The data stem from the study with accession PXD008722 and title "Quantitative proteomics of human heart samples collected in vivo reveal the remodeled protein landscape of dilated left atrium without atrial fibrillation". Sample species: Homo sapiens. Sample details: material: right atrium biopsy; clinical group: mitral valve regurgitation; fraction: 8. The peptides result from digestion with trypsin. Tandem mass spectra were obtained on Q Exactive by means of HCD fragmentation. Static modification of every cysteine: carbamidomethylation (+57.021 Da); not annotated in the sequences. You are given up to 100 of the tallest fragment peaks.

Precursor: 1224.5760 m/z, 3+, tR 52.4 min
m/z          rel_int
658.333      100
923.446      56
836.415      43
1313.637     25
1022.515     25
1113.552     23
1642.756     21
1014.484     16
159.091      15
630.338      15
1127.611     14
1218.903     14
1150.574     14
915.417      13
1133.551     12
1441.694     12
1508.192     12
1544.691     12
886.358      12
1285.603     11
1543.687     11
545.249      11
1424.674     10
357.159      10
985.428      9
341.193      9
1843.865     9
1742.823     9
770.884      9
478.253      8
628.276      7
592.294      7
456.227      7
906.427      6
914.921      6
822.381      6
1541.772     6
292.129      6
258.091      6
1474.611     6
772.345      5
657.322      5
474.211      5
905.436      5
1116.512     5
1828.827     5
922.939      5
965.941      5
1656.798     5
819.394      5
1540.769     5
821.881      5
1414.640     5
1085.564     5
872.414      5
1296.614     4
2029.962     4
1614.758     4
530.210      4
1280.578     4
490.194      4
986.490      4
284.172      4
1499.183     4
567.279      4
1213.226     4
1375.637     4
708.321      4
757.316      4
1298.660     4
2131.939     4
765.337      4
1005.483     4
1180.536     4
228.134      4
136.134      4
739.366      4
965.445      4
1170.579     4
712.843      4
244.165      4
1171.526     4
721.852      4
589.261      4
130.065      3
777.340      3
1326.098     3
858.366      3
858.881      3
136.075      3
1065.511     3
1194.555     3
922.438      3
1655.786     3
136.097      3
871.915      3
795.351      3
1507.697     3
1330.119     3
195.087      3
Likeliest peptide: GRMEAIPCVVGDEEVWTSDVQYQVSPFNHGHK
Certainty: secure
Mods: only the fixed ones; Chemical formula: C160H239N45O51S2; Intensity explained: 84%; Cleavages seen: 26 of 31; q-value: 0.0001; Measured neutral mass: 3670.706 Da; Stretches of unproven order: G1-E4, P7-C8, H31-K32
Marked peaks: 136.075 [imm. Y]; 159.091 [imm. W]; 195.087 [internal-HG]; 228.134 [internal-VQ]; 258.091 [internal-PC]; 284.172 [y2+]; 292.129 [internal-QY]; 341.193 [y3+]; 357.159 [internal-PCV]; 456.227 [internal-PCVV]; 474.211 [b4+]; 478.253 [y4+]; 490.194 [internal-WTSD]; 545.249 [b5+]; 567.279 [y10-NH3++]; 592.294 [y5+]; 628.276 [internal-PCVVGD]; 630.338 [a6+]; 657.322 [y11++]; 658.333 [b6+]; 712.843 [y12-NH3++]; 739.366 [y6+]; 770.884 [y13++]; 772.345 [b14++]; 819.394 [y7-NH3+]; 821.881 [b15++]; 822.381 [b15++ 13C]; 836.415 [y7+]; 871.915 [y15++]; 872.414 [y15++ 13C]; 905.436 [y8-H2O+]; 906.427 [y8-NH3+]; 914.921 [b16++]; 915.417 [b8+]; 922.438 [y16++]; 922.939 [y16++ 13C]; 923.446 [y8+]; 965.445 [b17++]; 965.941 [b17++ 13C]; 986.490 [a9+]; 1005.483 [y9-NH3+]; 1014.484 [b9+]; 1022.515 [y9+]; 1085.564 [a10+]; 1113.552 [b10+]; 1133.551 [y10-NH3+]; 1150.574 [y10+]; 1170.579 [b11+]; 1171.526 [b21-NH3++]; 1218.903 [precursor-NH3+++]; 1285.603 [b12+]; 1296.614 [y11-NH3+]; 1313.637 [y11+]; 1414.640 [b13+]; 1424.674 [y12-NH3+]; 1441.694 [y12+]; 1499.183 [y26-NH3++]; 1507.697 [y26++]; 1540.769 [y13+]; 1541.772 [y13+ 13C]; 1543.687 [b14+]; 1544.691 [b14+ 13C]; 1614.758 [a15+]; 1642.756 [b15+]; 1655.786 [y14+]; 1656.798 [y14+ 13C]; 1742.823 [y15+]; 1828.827 [b16+]; 1843.865 [y16+]; 2029.962 [y17+]; 2131.939 [b19+]